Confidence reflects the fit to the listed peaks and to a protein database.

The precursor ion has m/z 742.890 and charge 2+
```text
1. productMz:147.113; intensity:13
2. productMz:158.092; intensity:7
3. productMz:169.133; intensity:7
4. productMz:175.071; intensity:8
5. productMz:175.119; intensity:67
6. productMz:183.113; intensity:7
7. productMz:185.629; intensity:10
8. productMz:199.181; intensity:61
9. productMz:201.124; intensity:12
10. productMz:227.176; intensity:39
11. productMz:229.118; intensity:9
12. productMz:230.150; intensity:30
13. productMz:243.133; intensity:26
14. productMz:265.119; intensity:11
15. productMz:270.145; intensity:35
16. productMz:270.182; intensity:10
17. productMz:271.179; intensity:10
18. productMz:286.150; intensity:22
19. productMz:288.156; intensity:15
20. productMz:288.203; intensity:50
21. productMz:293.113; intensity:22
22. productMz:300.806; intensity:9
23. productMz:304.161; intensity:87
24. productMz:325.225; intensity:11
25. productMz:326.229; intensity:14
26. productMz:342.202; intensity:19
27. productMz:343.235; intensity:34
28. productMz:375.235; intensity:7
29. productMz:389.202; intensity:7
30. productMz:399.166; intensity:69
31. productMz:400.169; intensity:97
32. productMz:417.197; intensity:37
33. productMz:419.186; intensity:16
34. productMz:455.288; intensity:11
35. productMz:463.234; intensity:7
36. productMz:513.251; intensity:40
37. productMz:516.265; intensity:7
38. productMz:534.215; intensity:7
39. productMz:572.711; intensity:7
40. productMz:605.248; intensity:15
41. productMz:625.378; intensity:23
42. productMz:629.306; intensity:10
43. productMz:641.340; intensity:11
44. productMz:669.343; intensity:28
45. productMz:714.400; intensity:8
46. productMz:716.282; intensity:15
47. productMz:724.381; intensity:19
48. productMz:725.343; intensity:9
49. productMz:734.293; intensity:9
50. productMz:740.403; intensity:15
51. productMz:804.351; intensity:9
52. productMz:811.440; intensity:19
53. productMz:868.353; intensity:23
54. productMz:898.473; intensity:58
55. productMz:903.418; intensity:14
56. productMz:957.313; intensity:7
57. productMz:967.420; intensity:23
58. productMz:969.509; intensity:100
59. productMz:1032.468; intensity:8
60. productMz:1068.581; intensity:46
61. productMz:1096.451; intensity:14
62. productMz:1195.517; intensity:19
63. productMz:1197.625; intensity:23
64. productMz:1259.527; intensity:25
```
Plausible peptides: {"SSLEVASADIHSLR": "99%"}
Cleavages seen: 11 of 13; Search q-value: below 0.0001; From protein: C-type lectin domain family 4 member F (Clec4f, P10716); Precursor neutral mass: 1483.765 Da
Peak labels: 158.092 y1-NH3, 175.071 b2, 175.119 y1, 270.145 b3-H2O, 271.179 y2-NH3, 288.156 b3, 288.203 y2, 342.202 LEV internal, 375.235 y3, 389.202 a4, 417.197 b4, 516.265 b5, 625.378 y5, 740.403 y6, 811.440 y7, 898.473 y8, 969.509 y9, 1068.581 y10, 1197.625 y11
Further peaks fit a co-eluting peptide: LIYEVEEM[Oxidation]GGMAK/2 at m/z 743.35, with 147.113 y1, 227.176 b2, 463.234 y5, 868.353 y8, 967.420 y9, 1259.527 y11

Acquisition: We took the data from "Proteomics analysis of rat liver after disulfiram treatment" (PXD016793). Derived from Rattus norvegicus. Conditions of this sample: strain: Sprague-Dawley; material: liver; treatment: none (standard diet alone); dose: 0 mg/kg body weight; medium: standard diet; time: 12 weeks. Enzyme used for proteolysis: trypsin. MS instrument: Q Exactive | fragmentation: HCD.